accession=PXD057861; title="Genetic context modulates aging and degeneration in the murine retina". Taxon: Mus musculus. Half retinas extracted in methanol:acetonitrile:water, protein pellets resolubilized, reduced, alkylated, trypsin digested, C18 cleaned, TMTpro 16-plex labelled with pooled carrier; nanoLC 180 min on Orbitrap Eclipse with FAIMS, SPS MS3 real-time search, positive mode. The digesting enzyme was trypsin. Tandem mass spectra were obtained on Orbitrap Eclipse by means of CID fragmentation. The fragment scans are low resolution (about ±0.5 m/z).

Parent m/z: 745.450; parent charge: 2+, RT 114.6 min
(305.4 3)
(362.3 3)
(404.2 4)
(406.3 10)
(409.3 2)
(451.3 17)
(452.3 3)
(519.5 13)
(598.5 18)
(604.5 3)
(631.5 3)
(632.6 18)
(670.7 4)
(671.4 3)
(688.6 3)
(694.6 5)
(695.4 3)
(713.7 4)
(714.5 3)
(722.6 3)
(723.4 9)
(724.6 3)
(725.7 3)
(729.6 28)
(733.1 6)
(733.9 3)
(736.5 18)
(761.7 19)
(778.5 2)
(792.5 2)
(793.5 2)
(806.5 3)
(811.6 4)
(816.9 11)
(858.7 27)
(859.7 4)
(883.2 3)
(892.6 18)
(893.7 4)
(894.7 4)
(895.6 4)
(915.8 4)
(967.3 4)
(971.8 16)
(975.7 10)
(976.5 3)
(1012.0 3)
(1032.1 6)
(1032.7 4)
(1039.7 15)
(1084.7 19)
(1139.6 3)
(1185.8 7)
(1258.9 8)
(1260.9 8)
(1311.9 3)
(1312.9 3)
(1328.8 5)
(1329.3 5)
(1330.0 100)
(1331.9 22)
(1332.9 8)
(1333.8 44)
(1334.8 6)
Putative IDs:
1) [+304.2071]-TLLEMFK[+304.2071] (confidence 0.99)
Modifications: a TMTpro tag on the N-terminus and a TMTpro tag on K7
Elemental formula: C57[13C]14H118N10[15N]4O17S
Explained intensity: 41%
Precursor neutral mass: 1488.885 Da
Cleavage: one end was not made by the enzyme
Order taken from the database: none
Peak annotations:
  451.3 y1
  598.5 y2
  729.6 y3
  858.7 y4
  971.8 y5
  1084.7 y6
  406.3 b1
  519.5 b2
  632.6 b3
  761.7 b4
  892.6 b5
  1039.7 b6
  604.5 a3
  736.5 precursor-H2O^2
  452.3 y1 iso1
  859.7 y4 iso1
  893.7 b5 iso1